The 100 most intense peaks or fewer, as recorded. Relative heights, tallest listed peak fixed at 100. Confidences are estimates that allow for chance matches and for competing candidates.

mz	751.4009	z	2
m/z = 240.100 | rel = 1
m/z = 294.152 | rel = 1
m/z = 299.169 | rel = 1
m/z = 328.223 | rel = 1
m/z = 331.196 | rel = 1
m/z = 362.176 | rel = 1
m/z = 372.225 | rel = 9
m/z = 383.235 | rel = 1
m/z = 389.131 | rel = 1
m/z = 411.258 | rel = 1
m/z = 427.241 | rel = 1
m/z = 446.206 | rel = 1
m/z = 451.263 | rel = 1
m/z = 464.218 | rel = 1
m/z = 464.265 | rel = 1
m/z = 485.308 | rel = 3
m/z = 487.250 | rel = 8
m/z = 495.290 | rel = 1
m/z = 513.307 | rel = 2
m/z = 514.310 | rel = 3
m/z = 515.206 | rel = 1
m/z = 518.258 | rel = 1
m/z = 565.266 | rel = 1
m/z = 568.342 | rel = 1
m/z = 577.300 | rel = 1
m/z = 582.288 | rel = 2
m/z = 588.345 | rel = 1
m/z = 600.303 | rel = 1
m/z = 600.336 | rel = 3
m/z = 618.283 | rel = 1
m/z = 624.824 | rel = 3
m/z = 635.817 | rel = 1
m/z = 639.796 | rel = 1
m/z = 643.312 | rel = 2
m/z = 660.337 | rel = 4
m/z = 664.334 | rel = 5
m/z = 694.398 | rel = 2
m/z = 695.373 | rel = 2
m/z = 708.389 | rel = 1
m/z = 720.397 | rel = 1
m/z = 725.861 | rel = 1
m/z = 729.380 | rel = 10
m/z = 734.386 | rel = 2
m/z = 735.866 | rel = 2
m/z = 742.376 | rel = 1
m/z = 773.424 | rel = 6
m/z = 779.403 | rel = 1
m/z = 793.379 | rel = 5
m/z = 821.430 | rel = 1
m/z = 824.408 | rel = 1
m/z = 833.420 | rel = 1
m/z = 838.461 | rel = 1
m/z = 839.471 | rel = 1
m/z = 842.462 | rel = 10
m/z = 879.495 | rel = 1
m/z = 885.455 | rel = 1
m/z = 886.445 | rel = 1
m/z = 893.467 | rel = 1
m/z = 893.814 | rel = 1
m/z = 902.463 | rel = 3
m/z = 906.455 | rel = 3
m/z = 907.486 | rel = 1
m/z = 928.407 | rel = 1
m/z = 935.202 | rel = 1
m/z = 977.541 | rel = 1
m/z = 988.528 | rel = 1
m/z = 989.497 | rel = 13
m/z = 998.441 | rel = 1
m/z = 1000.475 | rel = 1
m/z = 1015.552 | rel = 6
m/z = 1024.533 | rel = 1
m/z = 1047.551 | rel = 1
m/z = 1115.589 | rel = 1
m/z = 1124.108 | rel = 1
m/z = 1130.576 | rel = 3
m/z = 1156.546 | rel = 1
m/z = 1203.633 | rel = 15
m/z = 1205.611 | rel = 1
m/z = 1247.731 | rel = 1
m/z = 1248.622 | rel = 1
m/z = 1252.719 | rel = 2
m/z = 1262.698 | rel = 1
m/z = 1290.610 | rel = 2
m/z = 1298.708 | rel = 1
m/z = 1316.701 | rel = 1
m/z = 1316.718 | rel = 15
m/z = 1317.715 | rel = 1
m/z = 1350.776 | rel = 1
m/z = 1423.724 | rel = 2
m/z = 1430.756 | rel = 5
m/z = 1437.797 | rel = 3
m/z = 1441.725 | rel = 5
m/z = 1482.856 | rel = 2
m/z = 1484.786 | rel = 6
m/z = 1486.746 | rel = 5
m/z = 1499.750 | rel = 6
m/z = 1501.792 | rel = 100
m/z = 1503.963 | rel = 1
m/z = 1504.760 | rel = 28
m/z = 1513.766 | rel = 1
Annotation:
mz,ion
299.17,b3
372.23,y3
485.31,a4
487.25,y4
495.29,b4-18
513.31,b4
588.35,internal IK[hydroxyisobutyryl]M[Oxidation]L
600.34,y5
643.31,b5-17
660.34,b5
729.38,y6
773.42,b6
842.46,y7
902.46,b7
989.50,y8
1015.55,b8
1130.58,b9
1203.63,y9
1252.72,y10-64
1298.71,y10-18
1316.72,y10
1317.72,y10 13C
1430.76,y11
1501.79,precursor
Interpretation: ANIK[hydroxyisobutyryl]M[Oxidation]LEIDPQK
Est. probability: 90%
Modifications: hydroxyisobutyrylation on K4 and oxidation on M5
Elemental formula: C65H112N16O22S
Calculated mass: 1500.7858 Da
Mass error: +1.0 ppm
Share of listed intensity explained: 62%
Cleavages seen: 9 of 11
Species: Mus musculus
Precursor neutral mass: 1500.787 Da
Peptide ends: one end was not made by the enzyme
Order not shown by the fragments: P10-K12

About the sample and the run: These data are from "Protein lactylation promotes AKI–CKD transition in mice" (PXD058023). Sample species: Mus musculus. Recorded for this sample: material: kidney. Proteins were cut into peptides with trypsin. Spectra were acquired on timsTOF Pro. Fragment m/z values are singly charged equivalents where a charge could be assigned, and as recorded otherwise.